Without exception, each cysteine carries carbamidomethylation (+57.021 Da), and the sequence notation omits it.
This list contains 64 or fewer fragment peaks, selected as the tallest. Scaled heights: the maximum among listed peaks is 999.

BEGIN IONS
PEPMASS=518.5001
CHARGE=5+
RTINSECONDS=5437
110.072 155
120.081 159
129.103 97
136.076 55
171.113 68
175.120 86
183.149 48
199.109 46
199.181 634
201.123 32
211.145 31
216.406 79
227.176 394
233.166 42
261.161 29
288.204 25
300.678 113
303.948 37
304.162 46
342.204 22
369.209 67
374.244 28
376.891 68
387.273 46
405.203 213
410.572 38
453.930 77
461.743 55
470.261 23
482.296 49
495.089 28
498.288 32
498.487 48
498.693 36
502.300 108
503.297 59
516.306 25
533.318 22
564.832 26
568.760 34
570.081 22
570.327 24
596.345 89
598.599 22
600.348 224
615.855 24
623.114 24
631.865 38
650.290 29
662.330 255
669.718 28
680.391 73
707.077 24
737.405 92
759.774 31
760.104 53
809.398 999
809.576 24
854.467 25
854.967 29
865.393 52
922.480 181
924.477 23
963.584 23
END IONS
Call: TPLSALGLKPHNPADILLHPTGVAR (99%)
Modified residues: none | Elemental formula: C117H194N34O32 | Explained intensity: 28% | Bonds covered: 13 of 24 | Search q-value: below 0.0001 | Source protein: Tensin-1 (Tns1, E9Q0S6) | Species: Mus musculus | Residues the ladder does not order: S4-A5, L6-K9, P10-N12, D15-I16, T21-A24
Interpreted peaks: {"y1": 175.120, "y5": 503.297, "y6": 600.348, "y6^2+": 300.678, "y7": 737.405, "y7^2+": 369.209, "y9": 963.584, "y9^2+": 482.296, "y11^2+": 596.345, "y12^2+": 631.865, "y13^2+": 680.391, "y13^3+": 453.930, "y16^2+": 854.467, "y20^3+": 707.077, "y22^3+": 759.774, "y24^5+": 498.288, "b2": 199.109, "b5": 470.261, "b12^3+": 410.572, "a2": 171.113, "int. DIL": 342.204, "H immonium": 110.072, "y24^5+ 13C": 498.487, "y22^3+ 13C": 760.104, "y16^2+ 13C": 854.967}
Probable co-eluting peptide: ILFCDVLR [z=2] - b2 227.176, y2 288.204, b3 374.244, y3 387.273, y4 502.300, y5 662.330, y6 809.398, y7 922.480

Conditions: The sample is from Mus musculus. Experimental condition: genotype: wild type; health: healthy. The peptides result from digestion with trypsin. Which instrument and fragmentation? Q Exactive HF-X and HCD.